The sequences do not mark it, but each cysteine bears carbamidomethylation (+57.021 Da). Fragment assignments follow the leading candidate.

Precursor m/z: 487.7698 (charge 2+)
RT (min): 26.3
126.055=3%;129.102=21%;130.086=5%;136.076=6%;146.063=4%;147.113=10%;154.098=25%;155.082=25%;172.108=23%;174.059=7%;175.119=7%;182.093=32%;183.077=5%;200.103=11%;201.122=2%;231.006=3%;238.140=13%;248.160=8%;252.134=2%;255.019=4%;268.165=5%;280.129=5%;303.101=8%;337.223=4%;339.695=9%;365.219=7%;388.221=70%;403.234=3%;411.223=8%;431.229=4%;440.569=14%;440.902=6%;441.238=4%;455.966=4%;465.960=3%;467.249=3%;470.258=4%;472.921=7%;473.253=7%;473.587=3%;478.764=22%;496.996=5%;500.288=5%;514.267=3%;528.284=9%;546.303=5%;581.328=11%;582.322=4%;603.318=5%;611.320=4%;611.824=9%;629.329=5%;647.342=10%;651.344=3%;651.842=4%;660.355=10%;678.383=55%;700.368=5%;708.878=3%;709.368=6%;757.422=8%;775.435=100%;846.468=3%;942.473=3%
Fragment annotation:
147.113: y1
248.160: y2
411.223: y3
581.328: y5
678.383: y6
339.695: y6²⁺
775.435: y7
388.221: y7²⁺
846.468: y8
200.103: b2
129.102: y1-H2O
130.086: y1-NH3
757.422: y7-H2O
182.093: b2-H2O
183.077: b2-NH3
280.129: b3-NH3
546.303: b6-H2O
709.368: b7-H2O
172.108: a2
478.764: p-H2O²⁺
155.082: internal PG
252.134: internal PPG
268.165: internal PGL
365.219: internal PPGL
431.229: internal PGLY
528.284: internal PPGLY
629.329: internal PPGLYT
136.076: immonium Y
Peptide call: QAPPGLYTK
Posterior probability: 0.99
Modifications: none | Chemical formula: C45H71N11O13 | Precursor mass error: +1.8 ppm | Cleavages seen: 7 of 8 | Source protein: Argininosuccinate synthase (ASS1, P00966) | Organism: Homo sapiens

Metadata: Sample from Homo sapiens. Fragmentation technique: HCD.